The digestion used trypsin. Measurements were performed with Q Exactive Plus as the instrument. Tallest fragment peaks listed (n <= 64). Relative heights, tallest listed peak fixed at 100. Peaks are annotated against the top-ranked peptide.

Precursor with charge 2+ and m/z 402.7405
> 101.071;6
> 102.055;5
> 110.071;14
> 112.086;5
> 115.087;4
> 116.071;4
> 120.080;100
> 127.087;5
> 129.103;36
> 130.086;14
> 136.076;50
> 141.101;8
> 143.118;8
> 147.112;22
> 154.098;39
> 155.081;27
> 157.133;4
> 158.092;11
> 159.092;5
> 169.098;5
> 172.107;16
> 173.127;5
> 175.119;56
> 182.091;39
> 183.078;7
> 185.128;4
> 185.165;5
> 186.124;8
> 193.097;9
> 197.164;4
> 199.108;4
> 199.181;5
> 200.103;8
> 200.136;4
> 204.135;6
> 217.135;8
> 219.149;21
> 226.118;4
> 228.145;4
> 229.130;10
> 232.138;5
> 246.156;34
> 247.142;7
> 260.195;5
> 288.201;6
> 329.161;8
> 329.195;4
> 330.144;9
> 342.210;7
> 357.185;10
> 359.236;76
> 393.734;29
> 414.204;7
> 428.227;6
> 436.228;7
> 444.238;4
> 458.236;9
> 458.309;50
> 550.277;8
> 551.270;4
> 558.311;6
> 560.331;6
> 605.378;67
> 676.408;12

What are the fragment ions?
175.12: y(1), 246.16: y(2), 359.24: y(3), 458.31: y(4), 605.38: y(5), 676.41: y(6), 200.10: b(2), 158.09: y(1)-NH3, 228.15: y(2)-H2O, 229.13: y(2)-NH3, 342.21: y(3)-NH3, 182.09: b(2)-H2O, 183.08: b(2)-NH3, 329.16: b(3)-H2O, 330.14: b(3)-NH3, 428.23: b(4)-H2O, 101.07: a(1), 172.11: a(2), 393.73: precursor-H2O++, 157.13: int IA-CO, 185.13: int IA, 219.15: int FV-CO, 247.14: int FV, 112.09: R-NH3 immonium, 120.08: F immonium

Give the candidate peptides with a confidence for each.
QAFVIAR
Confidence: 99%

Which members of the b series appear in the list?
b2.